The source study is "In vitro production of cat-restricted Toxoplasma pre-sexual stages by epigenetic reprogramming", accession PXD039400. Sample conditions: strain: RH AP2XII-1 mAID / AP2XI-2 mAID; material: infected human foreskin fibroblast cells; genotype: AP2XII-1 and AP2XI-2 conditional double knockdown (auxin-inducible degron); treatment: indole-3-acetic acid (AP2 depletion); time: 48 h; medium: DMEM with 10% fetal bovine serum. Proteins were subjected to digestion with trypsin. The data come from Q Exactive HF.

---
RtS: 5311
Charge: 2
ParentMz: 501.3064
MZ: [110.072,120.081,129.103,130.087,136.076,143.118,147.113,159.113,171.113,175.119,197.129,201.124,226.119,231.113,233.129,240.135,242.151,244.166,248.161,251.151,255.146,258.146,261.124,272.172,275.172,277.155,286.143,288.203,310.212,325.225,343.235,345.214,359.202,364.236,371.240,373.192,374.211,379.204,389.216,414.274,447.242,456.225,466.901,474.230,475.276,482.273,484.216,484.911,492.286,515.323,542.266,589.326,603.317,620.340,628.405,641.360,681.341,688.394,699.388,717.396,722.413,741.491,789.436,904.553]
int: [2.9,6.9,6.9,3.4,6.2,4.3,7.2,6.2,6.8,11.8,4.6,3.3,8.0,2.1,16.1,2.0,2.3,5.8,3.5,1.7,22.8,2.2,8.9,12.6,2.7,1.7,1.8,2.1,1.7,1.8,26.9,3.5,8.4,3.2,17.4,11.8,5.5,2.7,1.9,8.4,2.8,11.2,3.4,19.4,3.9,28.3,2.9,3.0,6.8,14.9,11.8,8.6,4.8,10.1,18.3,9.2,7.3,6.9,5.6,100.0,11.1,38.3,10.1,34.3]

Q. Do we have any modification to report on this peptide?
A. No, there is none to report.

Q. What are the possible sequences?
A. PYLLTAPVK
Probability: 0.99

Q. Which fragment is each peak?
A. y1 = 147.113, y3 = 343.235, y4 = 414.274, y5 = 515.323, y6 = 628.405, y7 = 741.491, y8 = 904.553, b2 = 261.124, b3 = 374.211, y1-18 = 129.103, y1-17 = 130.087, y3-18 = 325.225, a2 = 233.129, immonium Y = 136.076

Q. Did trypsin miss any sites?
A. It has none.

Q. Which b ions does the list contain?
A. b2 and b3.

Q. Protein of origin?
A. Phosphorylase family protein (BN1205_094720, A0A0F7V4E5, Toxoplasma gondii), residues 156 to 164.

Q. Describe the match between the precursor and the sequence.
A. Calc. m/z 501.3051, error +2.5 ppm.